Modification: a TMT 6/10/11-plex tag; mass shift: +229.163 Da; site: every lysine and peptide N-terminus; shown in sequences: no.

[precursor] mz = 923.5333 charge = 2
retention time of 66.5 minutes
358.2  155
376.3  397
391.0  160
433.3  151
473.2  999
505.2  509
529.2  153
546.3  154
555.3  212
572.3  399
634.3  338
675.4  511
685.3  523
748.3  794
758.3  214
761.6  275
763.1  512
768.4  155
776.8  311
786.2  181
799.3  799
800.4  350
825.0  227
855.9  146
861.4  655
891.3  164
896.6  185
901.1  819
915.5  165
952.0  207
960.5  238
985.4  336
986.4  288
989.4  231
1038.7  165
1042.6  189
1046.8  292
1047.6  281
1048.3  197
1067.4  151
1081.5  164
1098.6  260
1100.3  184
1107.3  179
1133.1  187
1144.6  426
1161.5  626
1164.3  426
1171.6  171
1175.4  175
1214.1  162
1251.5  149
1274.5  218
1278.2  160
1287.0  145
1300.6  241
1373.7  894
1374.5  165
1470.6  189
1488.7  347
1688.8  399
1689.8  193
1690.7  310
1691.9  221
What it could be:
* VQTLEELEELGK - probable, 90%
PTMs: only the fixed ones
Elemental formula: C76[13C]8H142N16[15N]2O27
Theoretical neutral mass: 1845.0501 Da
Precursor error: +1.1 ppm
Share of listed intensity explained: 13%
Backbone bonds with an ion: 7 of 11
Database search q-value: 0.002
Fragment matches: 358.2 -> y1-H2O; 376.3 -> y1; 433.3 -> y2; 546.3 -> y3; 675.4 -> y4; 1042.6 -> b7; 1046.8 -> y7; 1171.6 -> b8; 1175.4 -> y8; 1300.6 -> b9; 1470.6 -> b11

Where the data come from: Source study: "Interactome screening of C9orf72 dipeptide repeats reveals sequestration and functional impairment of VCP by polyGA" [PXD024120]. The sample analysed here came from Homo sapiens. Biotin labelling of BioID2-DPR expressing HEK293T cells, streptavidin bead pull-down, on-bead trypsin digestion, C18 desalting, TMT labelling; 50 cm EASY-spray column, Orbitrap Fusion Lumos, MultiNotch MS3. Sample conditions: strain: HEK293T; material: cells; extract: streptavidin pull-down of biotinylated proteins; mixed conditions: BioID2 alone, BioID2-polyGP, -polyGA, -polyPA, -polyGR, -polyPR, pools. The enzyme used for digestion was trypsin. Fragmentation was carried out by CID, with Orbitrap Fusion Lumos as the instrument. MS2 resolution: low (0.5 m/z tolerance).